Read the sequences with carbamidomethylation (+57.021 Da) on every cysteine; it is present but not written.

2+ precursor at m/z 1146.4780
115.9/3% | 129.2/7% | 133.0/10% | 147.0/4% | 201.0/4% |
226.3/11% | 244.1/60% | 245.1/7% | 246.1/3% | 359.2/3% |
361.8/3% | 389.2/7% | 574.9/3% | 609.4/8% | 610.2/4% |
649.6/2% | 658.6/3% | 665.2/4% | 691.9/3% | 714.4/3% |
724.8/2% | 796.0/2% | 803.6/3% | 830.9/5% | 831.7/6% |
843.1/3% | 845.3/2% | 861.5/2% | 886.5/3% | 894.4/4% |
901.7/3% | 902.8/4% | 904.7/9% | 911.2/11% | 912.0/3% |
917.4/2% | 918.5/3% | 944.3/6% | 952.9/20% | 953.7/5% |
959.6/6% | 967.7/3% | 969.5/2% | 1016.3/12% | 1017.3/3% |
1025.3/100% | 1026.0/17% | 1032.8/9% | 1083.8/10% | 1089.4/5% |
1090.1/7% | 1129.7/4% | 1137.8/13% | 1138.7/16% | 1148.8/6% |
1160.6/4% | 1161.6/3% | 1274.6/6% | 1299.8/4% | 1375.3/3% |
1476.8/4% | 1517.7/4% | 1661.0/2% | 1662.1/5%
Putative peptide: DICPSAMGYHNQGHDSYDPK
Confidence: near certain, 99%
Modified residues: only the fixed ones
Formula: C96H138N28O34S2
Monoisotopic mass: 2290.9372 Da
Intensity explained: 53%
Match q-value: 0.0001
Measured neutral mass: 2290.941 Da
Order not shown by the fragments: D1-I2, P4-M7, G8-Y9, N11-Q12, H14-D15, S16-Y17
Explained peaks: 147.0: y1, 244.1: y2, 359.2: y3, 609.4: y5, 861.5: y7, 918.5: y8, 1160.6: y10, 649.6: y11++, 1517.7: y13, 952.9: y17++, 1032.8: y18++, 389.2: b3, 1025.3: b18++, 129.2: y1-H2O, 226.3: y2-H2O, 201.0: a2, 1137.8: p-H2O++, 1161.6: y10 iso1

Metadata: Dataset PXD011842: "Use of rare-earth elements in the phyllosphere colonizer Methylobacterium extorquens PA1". Organism: Methylorubrum extorquens PA1. The sample: strain: PA1; material: bacterial cells. The proteins underwent trypsin digestion. For these measurements the instrument was Orbitrap Fusion and fragmentation was done by HCD. Fragment masses are of low resolution, good to about 0.5 m/z.